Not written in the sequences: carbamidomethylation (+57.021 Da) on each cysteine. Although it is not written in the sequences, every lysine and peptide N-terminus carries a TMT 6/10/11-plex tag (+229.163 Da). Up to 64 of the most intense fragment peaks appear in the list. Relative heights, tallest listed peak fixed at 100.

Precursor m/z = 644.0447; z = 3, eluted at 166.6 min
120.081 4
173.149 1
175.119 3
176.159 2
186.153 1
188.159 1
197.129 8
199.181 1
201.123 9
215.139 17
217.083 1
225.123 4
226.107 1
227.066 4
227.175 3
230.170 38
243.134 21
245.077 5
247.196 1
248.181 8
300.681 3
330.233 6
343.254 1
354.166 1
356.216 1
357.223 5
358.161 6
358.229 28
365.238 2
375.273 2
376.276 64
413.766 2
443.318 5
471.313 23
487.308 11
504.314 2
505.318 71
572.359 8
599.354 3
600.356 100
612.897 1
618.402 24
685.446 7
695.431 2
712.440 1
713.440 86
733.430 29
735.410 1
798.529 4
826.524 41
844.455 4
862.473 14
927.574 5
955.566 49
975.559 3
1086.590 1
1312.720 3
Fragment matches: 376.276 is y1 +K; 505.318 is y2 +E; 618.402 is y3 +L; 733.430 is y4 +D; 862.473 is y5 +E; 975.559 is y6 +L; 358.229 is b1 +Q; 471.313 is b2 +I; 600.356 is b3 +E; 713.440 is b4 +I; 826.524 is b5 +L; 955.566 is b6 +E; 1312.720 is b9 +LED; 487.308 is y2-H2O; 844.455 is y5-H2O; 1086.590 is y7-H2O; 695.431 is b4-H2O; 330.233 is a1; 443.318 is a2; 572.359 is a3; 685.446 is a4; 798.529 is a5; 927.574 is a6; 199.181 is IL-CO internal; 215.139 is IE-CO internal; 217.083 is ED-CO internal; 225.123 is IE-H2O internal; 227.066 is ED-H2O internal; 227.175 is IL internal; 243.134 is IE internal; 245.077 is ED internal; 356.216 is IEI internal; 358.161 is LED internal; 230.170 is intact tag
Rank 1: QIEILELEDLEK
Estimated confidence: very strong
Modified residues: only the fixed ones | Molecular formula: C81[13C]8H150N16[15N]2O28 | Monoisotopic mass: 1929.1076 Da | Precursor mass error: +2.4 ppm | Backbone bonds with an ion: 11 of 11 | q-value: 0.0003 | Source protein: Nuclear pore complex protein Nup160 (NUP160, Q12769) | Organism: Homo sapiens | Measured neutral mass: 1929.112 Da | Stretches of unproven order: none

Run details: Sample origin: Homo sapiens. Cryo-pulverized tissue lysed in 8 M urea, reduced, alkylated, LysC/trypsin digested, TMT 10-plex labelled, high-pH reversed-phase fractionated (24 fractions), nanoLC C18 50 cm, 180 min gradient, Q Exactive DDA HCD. Recorded for this sample: material: lung tissue; clinical group: never-smoker lung adenocarcinoma without EGFR or ALK alteration; extract: tryptic peptides, high-pH reversed-phase fraction, global proteome; fraction: 6. The peptides result from digestion with trypsin. Instrument and fragmentation method: Q Exactive, HCD.